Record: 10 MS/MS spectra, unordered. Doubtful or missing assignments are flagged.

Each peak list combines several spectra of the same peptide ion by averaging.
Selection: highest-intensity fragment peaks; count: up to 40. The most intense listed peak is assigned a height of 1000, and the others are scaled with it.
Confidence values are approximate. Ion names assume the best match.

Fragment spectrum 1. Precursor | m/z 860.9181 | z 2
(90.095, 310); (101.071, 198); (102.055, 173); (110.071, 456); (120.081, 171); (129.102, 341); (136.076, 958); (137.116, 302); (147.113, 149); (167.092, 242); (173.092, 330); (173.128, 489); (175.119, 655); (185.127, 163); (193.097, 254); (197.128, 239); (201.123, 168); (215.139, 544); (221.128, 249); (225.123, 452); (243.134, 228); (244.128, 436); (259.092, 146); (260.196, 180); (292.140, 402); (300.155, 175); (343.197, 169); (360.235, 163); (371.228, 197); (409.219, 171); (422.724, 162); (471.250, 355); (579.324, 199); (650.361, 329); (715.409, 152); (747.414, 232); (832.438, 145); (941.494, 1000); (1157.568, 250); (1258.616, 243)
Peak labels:
- a(1), 102.055
- H immonium, 110.071
- Y immonium, 136.076
- y(1), 175.119
- a(2), 215.139
- b(2)-H2O, 225.123
- b(2), 243.134
- int. PH(+57.02), 292.140
- b(3), 300.155
- y(3), 409.219
- y(7)++, 422.724
- y(8)++, 471.250
- y(5), 579.324
- y(6), 650.361
- y(8), 941.494
- y(10), 1157.568
- y(11), 1258.616
Hits:
1. ELGYTSEPH(+57.02)AAVAYR, very strong
Organism: Escherichia coli

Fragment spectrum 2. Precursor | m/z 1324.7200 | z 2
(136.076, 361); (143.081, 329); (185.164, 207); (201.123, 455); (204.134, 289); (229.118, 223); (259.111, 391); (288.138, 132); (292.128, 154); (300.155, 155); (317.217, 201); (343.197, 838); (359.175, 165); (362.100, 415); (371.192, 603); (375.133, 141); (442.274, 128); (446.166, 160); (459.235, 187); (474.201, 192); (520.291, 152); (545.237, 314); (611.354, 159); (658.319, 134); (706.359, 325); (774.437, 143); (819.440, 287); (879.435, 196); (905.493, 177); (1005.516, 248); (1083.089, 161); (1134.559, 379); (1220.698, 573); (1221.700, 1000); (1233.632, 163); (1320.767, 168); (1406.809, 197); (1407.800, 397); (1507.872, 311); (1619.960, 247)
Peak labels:
- b(2), 143.081
- y(2), 204.134
- int. ADI, 300.155
- y(3), 317.217
- a(4), 343.197
- b(4), 371.192
- y(7), 774.437
- y(11), 1220.698
- y(13), 1406.809
Hits:
1. AADIVADAGM(+15.99)VIVSVPIHVTEQVIGK, strong
Organism: Escherichia coli

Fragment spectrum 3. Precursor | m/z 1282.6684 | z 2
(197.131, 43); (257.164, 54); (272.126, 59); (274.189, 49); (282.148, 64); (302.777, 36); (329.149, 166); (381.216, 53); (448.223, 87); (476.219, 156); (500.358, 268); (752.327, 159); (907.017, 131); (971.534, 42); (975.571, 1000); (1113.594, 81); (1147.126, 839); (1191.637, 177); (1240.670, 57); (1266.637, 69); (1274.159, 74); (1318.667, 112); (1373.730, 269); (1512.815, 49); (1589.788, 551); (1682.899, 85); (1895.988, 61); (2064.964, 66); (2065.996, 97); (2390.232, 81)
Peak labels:
- y(2)-NH3, 257.164
- b(2), 272.126
- y(2), 274.189
- b(3), 329.149
- a(4), 448.223
- b(4), 476.219
- y(4), 500.358
- b(6), 752.327
- y(16)++, 907.017
- y(17)++, 971.534
- y(9), 975.571
- y(20)++, 1147.126
- b(10), 1191.637
- parent-NH3++, 1274.159
- y(12), 1373.730
- y(13)-NH3, 1512.815
- b(13), 1589.788
- y(15)-NH3, 1682.899
- b(21), 2390.232
Hits:
1. (+57.02)-VDGFFEIGLRPWDFAAGELLVR, moderate
2. VD(+57.02)GFFEIGLRPWDFAAGELLVR, very weak
Organism: Escherichia coli

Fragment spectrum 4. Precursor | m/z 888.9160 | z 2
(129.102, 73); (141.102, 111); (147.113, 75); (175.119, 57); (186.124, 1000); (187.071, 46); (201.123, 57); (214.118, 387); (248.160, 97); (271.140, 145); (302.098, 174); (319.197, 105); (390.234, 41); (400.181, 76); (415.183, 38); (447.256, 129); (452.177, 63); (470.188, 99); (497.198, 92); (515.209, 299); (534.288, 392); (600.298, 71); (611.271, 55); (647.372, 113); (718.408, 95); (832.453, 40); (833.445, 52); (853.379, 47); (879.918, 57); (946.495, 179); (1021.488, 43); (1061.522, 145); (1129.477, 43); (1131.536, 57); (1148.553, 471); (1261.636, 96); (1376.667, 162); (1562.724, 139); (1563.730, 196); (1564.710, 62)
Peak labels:
- y(1)-H2O, 129.102
- y(1), 147.113
- int. GE, 187.071
- int. IS, 201.123
- y(2), 248.160
- int. GED, 302.098
- y(3), 319.197
- y(4), 390.234
- int. GEDI, 415.183
- y(5), 447.256
- y(6), 534.288
- b(6)-H2O, 611.271
- y(7), 647.372
- y(8), 718.408
- y(9), 832.453
- parent-H2O++, 879.918
- y(11), 946.495
- y(12), 1061.522
- y(13)-NH3, 1131.536
- y(13), 1148.553
- y(14), 1261.636
- y(15), 1376.667
- y(17), 1562.724
- y(17) M+1, 1563.730
- y(17) M+2, 1564.710
Hits:
1. (+58.01)-GVGEDISDGGNAISGAATK, very strong
Organism: Escherichia coli

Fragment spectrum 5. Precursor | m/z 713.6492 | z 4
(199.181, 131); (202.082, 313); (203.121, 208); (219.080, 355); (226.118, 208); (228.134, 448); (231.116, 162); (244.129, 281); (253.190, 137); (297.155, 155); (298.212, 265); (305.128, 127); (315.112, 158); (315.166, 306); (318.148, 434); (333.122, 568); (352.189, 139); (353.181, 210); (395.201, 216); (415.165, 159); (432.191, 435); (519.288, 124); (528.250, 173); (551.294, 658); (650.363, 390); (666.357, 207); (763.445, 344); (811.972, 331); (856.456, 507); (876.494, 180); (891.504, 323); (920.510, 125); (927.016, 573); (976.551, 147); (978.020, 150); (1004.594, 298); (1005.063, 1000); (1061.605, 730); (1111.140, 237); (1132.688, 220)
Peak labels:
- int. LNS-H2O, 297.155
- b(3), 298.212
- int. NSM-H2O, 315.112
- int. LNS, 315.166
- int. SMV, 318.148
- int. NSM, 333.122
- y(3), 395.201
- int. NSMV, 432.191
- y(5), 551.294
- y(6), 650.363
- y(7), 763.445
- y(8), 891.504
- y(9), 1004.594
- y(10), 1132.688
Hits:
1. ALLNSMVIGVTEGFTK(+58.01)KLQLVGVGYR, strong
Organism: Escherichia coli

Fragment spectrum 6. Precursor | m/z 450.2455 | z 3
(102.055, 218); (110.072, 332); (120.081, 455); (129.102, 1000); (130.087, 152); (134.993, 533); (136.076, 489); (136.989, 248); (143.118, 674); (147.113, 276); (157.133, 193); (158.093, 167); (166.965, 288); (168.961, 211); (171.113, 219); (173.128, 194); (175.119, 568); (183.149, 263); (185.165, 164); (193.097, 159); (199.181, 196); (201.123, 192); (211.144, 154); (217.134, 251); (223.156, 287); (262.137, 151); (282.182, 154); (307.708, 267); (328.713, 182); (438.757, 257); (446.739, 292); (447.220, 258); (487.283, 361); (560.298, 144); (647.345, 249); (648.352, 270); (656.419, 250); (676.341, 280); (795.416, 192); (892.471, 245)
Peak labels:
- y(1)-H2O, 129.102
- y(1)-NH3, 130.087
- Y immonium, 136.076
- y(1), 147.113
- y(2), 262.137
- y(4), 447.220
- b(8)++, 487.283
- y(5), 560.298
- a(5), 648.352
- b(5), 676.341
Hits:
1. QRYLDLIANDK, very strong
Organism: Escherichia coli

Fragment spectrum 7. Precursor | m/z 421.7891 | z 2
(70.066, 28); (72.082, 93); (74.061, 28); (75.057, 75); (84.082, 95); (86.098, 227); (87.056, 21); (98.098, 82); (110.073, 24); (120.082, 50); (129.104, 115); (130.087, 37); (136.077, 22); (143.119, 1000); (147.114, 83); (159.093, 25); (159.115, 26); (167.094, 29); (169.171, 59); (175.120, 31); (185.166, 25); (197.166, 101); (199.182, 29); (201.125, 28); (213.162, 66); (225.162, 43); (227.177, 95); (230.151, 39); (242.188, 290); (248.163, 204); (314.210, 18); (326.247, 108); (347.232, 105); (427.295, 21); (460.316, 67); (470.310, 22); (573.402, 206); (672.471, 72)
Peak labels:
- V immonium, 72.082
- T immonium, 74.061
- K-NH3 immonium, 84.082
- L/I immonium, 86.098
- y(1)-H2O, 129.104
- y(1)-NH3, 130.087
- a(1), 143.119
- y(1), 147.114
- int. VI-CO, 185.166
- int. IL-CO, 199.182
- int. VT, 201.125
- int. VI, 213.162
- int. IL, 227.177
- y(2)-H2O, 230.151
- a(2), 242.188
- y(2), 248.163
- int. LVT, 314.210
- int. VIL, 326.247
- y(3), 347.232
- int. ILVT, 427.295
- y(4), 460.316
- y(5), 573.402
- y(6), 672.471
Hits:
1. (+57.02)-IVILVTK, very strong
Organism: Escherichia coli

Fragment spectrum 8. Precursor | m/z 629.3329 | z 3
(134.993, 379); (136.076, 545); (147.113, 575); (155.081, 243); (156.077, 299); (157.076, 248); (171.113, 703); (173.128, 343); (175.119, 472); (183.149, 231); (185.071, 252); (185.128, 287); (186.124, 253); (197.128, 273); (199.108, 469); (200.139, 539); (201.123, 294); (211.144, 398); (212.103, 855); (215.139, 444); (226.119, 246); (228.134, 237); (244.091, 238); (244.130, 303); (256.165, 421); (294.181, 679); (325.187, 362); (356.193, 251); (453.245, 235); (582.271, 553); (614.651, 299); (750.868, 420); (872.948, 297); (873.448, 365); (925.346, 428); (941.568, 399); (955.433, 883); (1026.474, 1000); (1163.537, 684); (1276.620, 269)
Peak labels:
- y(1), 147.113
- a(2), 171.113
- b(2), 199.108
- y(2), 294.181
- y(5)-NH3, 582.271
Hits:
1. TPNIQIIHAGLEC(+31.99)GLFK, weak

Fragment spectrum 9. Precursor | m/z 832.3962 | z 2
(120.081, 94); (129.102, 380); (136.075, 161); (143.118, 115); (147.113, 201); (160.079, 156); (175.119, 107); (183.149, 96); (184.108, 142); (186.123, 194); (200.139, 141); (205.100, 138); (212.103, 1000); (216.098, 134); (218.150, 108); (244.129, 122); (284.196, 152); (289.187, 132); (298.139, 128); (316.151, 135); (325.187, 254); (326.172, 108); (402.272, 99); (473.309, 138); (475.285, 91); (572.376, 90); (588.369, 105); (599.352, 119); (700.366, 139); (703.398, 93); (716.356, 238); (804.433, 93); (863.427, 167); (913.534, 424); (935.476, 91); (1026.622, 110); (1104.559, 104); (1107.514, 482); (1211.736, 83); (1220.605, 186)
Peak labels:
- y(1)-H2O, 129.102
- y(1), 147.113
- y(2)-H2O, 200.139
- a(2), 205.100
- y(2), 218.150
- int. VAL, 284.196
- y(3), 289.187
- int. PNI, 325.187
- y(4), 402.272
- y(5), 473.309
- y(6), 572.376
- y(14)++, 716.356
- y(8), 804.433
- y(9), 935.476
- y(11), 1107.514
- y(12), 1220.605
Hits:
1. MTPNIGDMCEVALAAK, very strong
Organism: Escherichia coli

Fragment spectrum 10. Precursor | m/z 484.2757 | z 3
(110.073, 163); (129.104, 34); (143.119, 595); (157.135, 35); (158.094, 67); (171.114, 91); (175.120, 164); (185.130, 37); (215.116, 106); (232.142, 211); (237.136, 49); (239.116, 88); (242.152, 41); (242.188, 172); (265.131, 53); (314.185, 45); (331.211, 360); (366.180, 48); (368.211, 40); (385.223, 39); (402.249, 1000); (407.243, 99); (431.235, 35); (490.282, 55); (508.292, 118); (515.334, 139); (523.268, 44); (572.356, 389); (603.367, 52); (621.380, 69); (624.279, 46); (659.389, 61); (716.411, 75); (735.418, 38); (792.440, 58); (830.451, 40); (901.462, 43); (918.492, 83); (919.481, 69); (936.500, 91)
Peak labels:
- H immonium, 110.073
- a(1), 143.119
- int. LA-CO, 157.135
- y(1)-NH3, 158.094
- b(1), 171.114
- y(1), 175.120
- int. LA, 185.130
- y(2)-NH3, 215.116
- y(2), 232.142
- int. VH, 237.136
- int. HT, 239.116
- int. GLA, 242.152
- a(2), 242.188
- y(3)-NH3, 314.185
- y(3), 331.211
- b(6)++, 368.211
- y(4)-NH3, 385.223
- y(4), 402.249
- b(3), 407.243
- b(8)-H2O++, 431.235
- b(4)-H2O, 490.282
- b(4), 508.292
- y(5), 515.334
- y(6), 572.356
- b(5)-H2O, 603.367
- b(5), 621.380
- y(7), 659.389
- y(8), 716.411
- b(6), 735.418
- b(7), 792.440
- y(9), 830.451
- b(9)-H2O, 918.492
- b(9)-H2O M+1, 919.481
- b(9), 936.500
Hits:
1. (+57.02)-LVHTLNGSGLAVGR, strong
2. LVH(+57.02)TLNGSGLAVGR, very weak
Organism: Escherichia coli

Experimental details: Organism(s): Escherichia coli. Which fragmentation method? HCD.